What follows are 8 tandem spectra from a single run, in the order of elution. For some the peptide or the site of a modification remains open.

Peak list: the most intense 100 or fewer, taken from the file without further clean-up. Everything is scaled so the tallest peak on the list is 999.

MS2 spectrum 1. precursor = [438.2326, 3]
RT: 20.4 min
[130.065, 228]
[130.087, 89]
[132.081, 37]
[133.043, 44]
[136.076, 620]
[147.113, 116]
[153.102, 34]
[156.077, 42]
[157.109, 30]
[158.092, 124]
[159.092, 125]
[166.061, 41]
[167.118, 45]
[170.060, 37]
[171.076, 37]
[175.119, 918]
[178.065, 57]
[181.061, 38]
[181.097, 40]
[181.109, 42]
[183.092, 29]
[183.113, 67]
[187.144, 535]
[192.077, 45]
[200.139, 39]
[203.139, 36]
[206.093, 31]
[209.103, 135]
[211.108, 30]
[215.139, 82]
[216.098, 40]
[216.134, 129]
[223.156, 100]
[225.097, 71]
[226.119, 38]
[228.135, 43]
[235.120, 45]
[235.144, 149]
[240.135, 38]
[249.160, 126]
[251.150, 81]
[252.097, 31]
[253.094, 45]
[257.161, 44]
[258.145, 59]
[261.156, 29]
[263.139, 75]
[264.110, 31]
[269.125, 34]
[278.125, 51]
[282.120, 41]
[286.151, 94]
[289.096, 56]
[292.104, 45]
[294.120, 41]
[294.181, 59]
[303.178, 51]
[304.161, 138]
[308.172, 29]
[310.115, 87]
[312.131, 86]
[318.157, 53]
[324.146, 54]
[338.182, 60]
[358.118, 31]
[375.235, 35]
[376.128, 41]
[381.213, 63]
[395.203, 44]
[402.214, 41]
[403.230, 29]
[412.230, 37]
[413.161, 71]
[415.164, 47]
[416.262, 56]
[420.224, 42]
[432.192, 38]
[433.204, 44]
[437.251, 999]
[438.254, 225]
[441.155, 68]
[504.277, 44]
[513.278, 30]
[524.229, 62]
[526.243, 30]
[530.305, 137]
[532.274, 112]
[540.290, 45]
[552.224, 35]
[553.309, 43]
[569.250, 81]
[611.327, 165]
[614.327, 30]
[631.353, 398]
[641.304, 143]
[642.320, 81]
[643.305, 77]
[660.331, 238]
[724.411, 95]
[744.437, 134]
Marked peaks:
  175.119 y1 +R
  303.178 y2 +Q
  416.262 y3 +I
  530.305 y4 +N
  631.353 y5 +T
  744.437 y6 +L
  432.192 b4
  569.250 b5 +H
  157.109 y1-H2O
  158.092 y1-NH3
  286.151 y2-NH3
  513.278 y4-NH3
  614.327 y5-NH3
  415.164 b4-NH3
  552.224 b5-NH3
  310.115 internal GDH
  441.155 internal MGDH
Peptide: KMGDHLTNIQR 99%
Precursor mass error: +3.2 ppm
Share of listed intensity explained: 24%
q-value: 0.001

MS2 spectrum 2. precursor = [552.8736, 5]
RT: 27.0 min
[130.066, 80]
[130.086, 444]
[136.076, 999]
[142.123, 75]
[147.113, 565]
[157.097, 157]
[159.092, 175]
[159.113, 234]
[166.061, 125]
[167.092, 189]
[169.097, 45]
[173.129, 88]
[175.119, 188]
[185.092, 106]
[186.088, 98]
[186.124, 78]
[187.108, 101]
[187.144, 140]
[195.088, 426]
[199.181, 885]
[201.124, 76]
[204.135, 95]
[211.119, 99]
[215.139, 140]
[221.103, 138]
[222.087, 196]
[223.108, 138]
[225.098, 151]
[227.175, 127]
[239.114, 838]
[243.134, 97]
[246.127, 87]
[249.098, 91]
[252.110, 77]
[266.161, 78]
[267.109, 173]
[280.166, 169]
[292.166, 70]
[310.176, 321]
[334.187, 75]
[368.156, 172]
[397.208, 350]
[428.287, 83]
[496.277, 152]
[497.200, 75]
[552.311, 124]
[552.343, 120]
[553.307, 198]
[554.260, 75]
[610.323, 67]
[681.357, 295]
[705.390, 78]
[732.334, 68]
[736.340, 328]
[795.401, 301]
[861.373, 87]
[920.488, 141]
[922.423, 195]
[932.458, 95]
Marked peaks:
  147.113 y1 +K
  310.176 y2 +Y
  397.208 y3 +S
  496.277 y4 +V
  610.323 y5 +N
  681.357 y6 +A
  795.401 y7 +N
  932.458 y8 +H
  227.175 b2 +LI
  130.086 y1-NH3
  292.166 y2-H2O
  199.181 a2
  159.113 internal VS-CO
  169.097 internal VS-H2O
  186.088 internal NA
  187.108 internal VS
  187.144 internal IT-CO
  211.119 internal TH-CO
  215.139 internal IT
  221.103 internal TH-H2O
  225.098 internal SH
  239.114 internal TH
  243.134 internal IE
  249.098 internal HE-H2O
  252.110 internal NH
  266.161 internal HK
  267.109 internal HE
  368.156 internal THE
  497.200 internal THEE
  136.076 imm. Y
Peptide: LITHEESYSHKIEFNHNANVSYK 90%
Precursor mass error: +0.5 ppm
Share of listed intensity explained: 65%
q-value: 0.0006

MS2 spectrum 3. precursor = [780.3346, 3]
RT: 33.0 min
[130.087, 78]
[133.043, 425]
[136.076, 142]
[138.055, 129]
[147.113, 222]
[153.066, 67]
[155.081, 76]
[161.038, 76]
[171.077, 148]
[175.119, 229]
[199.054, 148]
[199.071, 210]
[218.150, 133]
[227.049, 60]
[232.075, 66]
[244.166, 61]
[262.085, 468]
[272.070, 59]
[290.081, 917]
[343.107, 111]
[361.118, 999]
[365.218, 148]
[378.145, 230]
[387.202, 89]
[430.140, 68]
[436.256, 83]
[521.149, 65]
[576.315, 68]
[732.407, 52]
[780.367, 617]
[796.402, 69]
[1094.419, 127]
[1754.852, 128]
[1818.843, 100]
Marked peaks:
  147.113 y1 +K
  218.150 y2 +A
  365.218 y3 +F
  436.256 y4 +A
  796.402 y8
  1818.843 y18
  290.081 b2 +C(cam)E
  361.118 b3 +A
  521.149 b4 +C(cam)
  130.087 y1-NH3
  576.315 y6-CH4SO
  732.407 y8-CH4SO
  1754.852 y18-CH4SO
  272.070 b2-H2O
  343.107 b3-H2O
  133.043 a1
  262.085 a2
  155.081 internal PG
  232.075 internal AC(cam)
  136.076 imm. Y
Peptide: C(cam)EAC(cam)PPGYSGPTHEGVGM(ox)AFAK 90%
Precursor mass error: +0.1 ppm
Share of listed intensity explained: 66%
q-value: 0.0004

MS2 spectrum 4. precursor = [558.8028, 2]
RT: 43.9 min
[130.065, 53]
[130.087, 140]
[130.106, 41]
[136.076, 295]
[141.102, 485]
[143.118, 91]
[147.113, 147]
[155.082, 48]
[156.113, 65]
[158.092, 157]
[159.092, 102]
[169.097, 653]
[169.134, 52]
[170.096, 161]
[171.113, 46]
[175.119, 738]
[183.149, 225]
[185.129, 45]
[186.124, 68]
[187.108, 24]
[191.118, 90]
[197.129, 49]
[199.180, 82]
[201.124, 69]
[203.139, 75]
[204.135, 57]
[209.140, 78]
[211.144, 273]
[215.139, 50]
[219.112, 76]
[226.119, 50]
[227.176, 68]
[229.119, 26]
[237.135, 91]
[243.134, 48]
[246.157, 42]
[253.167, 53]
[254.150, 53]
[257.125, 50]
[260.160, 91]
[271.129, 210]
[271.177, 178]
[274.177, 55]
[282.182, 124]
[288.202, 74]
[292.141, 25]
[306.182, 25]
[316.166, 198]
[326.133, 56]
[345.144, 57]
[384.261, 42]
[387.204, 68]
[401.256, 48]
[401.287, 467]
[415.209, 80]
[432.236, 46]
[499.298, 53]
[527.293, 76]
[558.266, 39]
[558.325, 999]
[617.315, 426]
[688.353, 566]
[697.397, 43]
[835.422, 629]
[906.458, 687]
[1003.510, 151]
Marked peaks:
  175.119 y1 +R
  246.157 y2 +A
  432.236 y3 +W
  617.315 y5 +GQ
  688.353 y6 +A
  835.422 y7 +F
  906.458 y8 +A
  1003.510 y9 +P
  211.144 b2 +LP
  282.182 b3 +A
  158.092 y1-NH3
  415.209 y3-NH3
  183.149 a2
  141.102 internal PA-CO
  169.097 internal PA
  191.118 internal AF-CO
  219.112 internal AF
  257.125 internal AGQ
  316.166 internal PAF
  387.204 internal PAFA
  159.092 imm. W
Peptide: LPAFAGQWAR 99%
Precursor mass error: +3.1 ppm
Share of listed intensity explained: 56%
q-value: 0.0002

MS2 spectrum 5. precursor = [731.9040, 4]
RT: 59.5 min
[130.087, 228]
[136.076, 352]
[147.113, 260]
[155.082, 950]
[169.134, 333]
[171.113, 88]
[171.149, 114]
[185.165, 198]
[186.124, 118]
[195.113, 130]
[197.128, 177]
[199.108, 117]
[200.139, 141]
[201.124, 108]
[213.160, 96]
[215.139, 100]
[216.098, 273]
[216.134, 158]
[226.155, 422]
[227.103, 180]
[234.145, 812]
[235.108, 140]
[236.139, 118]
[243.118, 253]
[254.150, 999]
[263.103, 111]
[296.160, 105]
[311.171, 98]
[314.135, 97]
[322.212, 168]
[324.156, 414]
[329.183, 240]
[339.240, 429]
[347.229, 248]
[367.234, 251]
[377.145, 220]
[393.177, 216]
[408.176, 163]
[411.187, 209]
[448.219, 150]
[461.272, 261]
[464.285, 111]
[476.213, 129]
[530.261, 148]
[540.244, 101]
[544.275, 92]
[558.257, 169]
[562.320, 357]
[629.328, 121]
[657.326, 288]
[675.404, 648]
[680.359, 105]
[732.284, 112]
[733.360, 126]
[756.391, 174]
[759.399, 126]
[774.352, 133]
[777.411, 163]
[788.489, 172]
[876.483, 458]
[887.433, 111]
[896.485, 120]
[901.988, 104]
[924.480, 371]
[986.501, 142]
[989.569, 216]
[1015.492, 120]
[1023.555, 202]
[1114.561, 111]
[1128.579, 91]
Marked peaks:
  147.113 y1 +K
  234.145 y2 +S
  347.229 y3 +I
  461.272 y4 +N
  562.320 y5 +T
  675.404 y6 +L
  788.489 y7 +I
  901.988 y15(2+)
  155.082 b2 +GP
  254.150 b3 +V
  367.234 b4 +L
  464.285 b5 +P
  777.411 b8 +PES
  924.480 b9 +F
  1023.555 b10 +V
  130.087 y1-NH3
  216.134 y2-H2O
  236.139 b3-H2O
  759.399 b8-H2O
  226.155 a3
  339.240 a4
  896.485 a9
  169.134 internal PV-CO
  185.165 internal VL-CO
  195.113 internal PP
  197.128 internal PV
  199.108 internal PE-CO
  201.124 internal IS
  213.160 internal VL
  215.139 internal LT
  216.098 internal TN
  227.103 internal PE
  235.108 internal SF
  311.171 internal LTN-H2O
  314.135 internal PES
  324.156 internal PPE
  329.183 internal LTN
  411.187 internal PPES
  558.257 internal PPESF
  657.326 internal PPESFV
  136.076 imm. Y
Peptide: GPVLPPESFVVLYRPNQDQILTNISK 99%
Precursor mass error: +2.1 ppm
Share of listed intensity explained: 72%
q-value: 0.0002

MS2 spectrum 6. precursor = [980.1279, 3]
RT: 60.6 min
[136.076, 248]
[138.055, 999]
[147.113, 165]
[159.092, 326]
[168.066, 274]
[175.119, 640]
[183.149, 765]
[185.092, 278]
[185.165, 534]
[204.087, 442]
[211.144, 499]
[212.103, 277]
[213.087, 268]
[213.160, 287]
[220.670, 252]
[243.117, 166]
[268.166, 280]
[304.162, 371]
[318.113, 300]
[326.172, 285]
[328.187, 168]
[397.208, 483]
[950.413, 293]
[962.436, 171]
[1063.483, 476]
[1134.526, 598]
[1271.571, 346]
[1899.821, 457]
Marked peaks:
  175.119 y1 +R
  304.162 y2 +E
  962.436 y8
  1063.483 y9 +T
  1134.526 y10 +A
  1271.571 y11 +H
  1899.821 y16
  950.413 y16(2+)
  213.160 b2 +LV
  328.187 b3 +D
  185.165 a2
  183.149 internal PL-CO
  185.092 internal PS
  211.144 internal PL
  213.087 internal DP
  268.166 internal PLG
  318.113 internal GEM
  326.172 internal DPL
  397.208 internal PLGE
  159.092 imm. W
Peptide: LVDPLGEMLAPSWEEHATC(cam)LANAEER 90%
Precursor mass error: -0.6 ppm
Share of listed intensity explained: 73%
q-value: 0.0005

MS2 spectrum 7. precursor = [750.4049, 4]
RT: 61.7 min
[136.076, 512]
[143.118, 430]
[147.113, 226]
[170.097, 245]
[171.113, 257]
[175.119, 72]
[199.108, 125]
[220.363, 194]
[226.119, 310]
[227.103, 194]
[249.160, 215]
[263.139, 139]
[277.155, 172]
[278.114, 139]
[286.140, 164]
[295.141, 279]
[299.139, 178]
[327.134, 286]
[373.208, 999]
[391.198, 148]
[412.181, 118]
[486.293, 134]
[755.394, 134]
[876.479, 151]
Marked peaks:
  147.113 y1 +K
  373.208 y3 +PE
  486.293 y4 +L
  876.479 y7 +YNL
  171.113 b2 +AV
  286.140 b3 +D
  143.118 a2
  199.108 internal PE-CO
  226.119 internal PQ
  227.103 internal PE
  263.139 internal VY
  278.114 internal YN
  391.198 internal YNL
  136.076 imm. Y
Peptide: AVDQSVLLMKPEAELSPQSVYNLLPEK 60%

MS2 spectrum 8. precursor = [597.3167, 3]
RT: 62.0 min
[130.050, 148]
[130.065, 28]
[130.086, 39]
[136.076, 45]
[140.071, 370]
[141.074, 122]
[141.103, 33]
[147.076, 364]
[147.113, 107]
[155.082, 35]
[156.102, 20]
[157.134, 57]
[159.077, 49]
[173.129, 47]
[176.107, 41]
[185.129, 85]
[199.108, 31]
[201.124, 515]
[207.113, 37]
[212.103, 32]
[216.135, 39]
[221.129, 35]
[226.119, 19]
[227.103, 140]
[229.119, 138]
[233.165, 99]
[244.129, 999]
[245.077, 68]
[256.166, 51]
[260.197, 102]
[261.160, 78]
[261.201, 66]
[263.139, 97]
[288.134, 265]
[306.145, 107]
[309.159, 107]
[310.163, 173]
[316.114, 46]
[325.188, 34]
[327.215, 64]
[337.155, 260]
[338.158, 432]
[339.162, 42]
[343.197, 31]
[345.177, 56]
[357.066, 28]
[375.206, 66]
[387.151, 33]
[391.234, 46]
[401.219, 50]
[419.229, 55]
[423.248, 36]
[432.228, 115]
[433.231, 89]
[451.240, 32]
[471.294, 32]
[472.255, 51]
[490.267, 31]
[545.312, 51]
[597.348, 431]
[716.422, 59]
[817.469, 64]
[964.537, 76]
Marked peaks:
  147.076 y1 +Q
  244.129 y2 +P
  345.177 y3 +T
  159.077 b2 +AS
  306.145 b3 +F
  419.229 b4 +L
  490.267 b5 +A
  130.050 y1-NH3
  226.119 y2-H2O
  227.103 y2-NH3
  288.134 b3-H2O
  401.219 b4-H2O
  472.255 b5-H2O
  391.234 a4
  256.166 internal LAA
  316.114 internal DEA
  325.188 internal QLT-H2O
  343.197 internal QLT
  471.294 internal KQLT
Peptide: ASFLAAIDEASKQLTPQ 99%
Precursor mass error: +1.4 ppm
Share of listed intensity explained: 36%
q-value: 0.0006

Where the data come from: Sample origin: Equus caballus. Proteins were proteolysed with trypsin. Instrument for these spectra: Q Exactive.